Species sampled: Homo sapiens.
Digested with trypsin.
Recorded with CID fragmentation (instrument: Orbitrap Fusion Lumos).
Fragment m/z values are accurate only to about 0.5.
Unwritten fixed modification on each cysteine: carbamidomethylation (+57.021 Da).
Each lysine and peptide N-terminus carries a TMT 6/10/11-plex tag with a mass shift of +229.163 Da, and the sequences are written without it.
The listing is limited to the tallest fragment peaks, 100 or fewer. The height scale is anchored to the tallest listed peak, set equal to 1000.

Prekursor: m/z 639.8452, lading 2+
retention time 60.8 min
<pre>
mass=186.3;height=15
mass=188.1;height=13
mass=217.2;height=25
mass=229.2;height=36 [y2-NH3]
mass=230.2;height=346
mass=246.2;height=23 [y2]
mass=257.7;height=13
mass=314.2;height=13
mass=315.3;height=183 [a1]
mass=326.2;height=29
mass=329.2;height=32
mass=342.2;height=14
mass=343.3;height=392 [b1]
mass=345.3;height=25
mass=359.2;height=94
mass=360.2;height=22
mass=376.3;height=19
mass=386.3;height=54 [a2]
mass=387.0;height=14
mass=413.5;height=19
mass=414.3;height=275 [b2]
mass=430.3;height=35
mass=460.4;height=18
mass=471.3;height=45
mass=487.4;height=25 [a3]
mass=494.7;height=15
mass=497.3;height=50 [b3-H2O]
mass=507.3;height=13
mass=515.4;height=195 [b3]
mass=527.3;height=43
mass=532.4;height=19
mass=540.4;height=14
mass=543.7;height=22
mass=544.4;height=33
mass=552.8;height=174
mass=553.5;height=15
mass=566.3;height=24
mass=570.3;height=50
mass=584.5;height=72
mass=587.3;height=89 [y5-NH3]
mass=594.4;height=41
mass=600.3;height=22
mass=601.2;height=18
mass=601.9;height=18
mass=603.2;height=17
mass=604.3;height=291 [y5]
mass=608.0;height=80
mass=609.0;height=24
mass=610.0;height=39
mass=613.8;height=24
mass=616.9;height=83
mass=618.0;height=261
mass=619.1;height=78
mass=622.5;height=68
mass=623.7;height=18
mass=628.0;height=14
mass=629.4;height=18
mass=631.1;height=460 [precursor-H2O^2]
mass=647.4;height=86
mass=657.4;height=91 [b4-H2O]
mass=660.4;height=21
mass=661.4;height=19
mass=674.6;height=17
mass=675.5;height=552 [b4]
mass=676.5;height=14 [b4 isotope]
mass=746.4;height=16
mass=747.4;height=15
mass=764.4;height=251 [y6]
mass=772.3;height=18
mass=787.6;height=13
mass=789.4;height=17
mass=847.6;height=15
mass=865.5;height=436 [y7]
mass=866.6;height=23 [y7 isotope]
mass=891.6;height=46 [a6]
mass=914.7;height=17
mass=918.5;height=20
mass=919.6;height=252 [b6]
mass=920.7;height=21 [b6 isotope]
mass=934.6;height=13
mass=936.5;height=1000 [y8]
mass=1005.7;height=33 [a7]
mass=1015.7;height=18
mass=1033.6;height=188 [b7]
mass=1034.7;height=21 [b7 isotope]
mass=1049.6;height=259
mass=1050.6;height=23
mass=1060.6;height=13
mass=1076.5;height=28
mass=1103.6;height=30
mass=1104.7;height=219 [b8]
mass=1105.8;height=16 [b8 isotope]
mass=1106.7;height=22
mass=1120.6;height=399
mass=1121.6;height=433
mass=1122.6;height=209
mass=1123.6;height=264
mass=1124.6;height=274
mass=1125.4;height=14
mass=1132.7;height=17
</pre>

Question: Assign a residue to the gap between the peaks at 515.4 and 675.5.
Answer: The distance between the peaks is 160.1, which fits the residue mass of cysteine (C) with carbamidomethylation, 160.0.

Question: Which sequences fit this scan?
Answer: LATCPFNAR, 99%

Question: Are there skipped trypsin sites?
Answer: There are none.

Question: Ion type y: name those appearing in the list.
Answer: y2, y5, y6, y7 and y8.

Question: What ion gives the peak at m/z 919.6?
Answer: At m/z 919.6 the ion is b6, which denotes the first 6 residues (LATCPF), charge 1+.